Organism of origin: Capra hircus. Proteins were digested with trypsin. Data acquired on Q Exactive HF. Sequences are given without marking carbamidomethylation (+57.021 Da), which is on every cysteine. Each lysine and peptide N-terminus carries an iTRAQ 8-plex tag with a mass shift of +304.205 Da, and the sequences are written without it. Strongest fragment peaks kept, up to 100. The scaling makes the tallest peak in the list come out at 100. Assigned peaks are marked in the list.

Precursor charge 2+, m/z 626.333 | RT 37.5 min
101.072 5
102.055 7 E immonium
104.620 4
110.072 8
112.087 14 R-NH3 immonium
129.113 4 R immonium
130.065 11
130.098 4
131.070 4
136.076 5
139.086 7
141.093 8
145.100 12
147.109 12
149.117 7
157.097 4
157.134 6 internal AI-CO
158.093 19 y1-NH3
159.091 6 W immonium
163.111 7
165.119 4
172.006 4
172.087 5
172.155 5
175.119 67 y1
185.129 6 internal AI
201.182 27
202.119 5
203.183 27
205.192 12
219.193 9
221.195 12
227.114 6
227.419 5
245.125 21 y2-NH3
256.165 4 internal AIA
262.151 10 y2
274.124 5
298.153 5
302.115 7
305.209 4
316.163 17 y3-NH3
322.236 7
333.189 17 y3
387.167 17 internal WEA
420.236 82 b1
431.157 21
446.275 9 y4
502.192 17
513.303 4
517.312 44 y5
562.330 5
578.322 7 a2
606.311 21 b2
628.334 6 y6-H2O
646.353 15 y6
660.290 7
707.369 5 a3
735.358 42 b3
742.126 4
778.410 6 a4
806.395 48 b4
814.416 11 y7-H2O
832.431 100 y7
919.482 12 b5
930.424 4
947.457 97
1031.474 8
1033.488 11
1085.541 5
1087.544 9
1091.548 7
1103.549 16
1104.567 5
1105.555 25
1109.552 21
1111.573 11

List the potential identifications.
* DWEAIASR [secure]

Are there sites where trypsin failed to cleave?
Zero missed sites.

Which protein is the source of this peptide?
YLP motif-containing protein 1 (YLPM1, A0A452EX09), residues 2068 to 2075.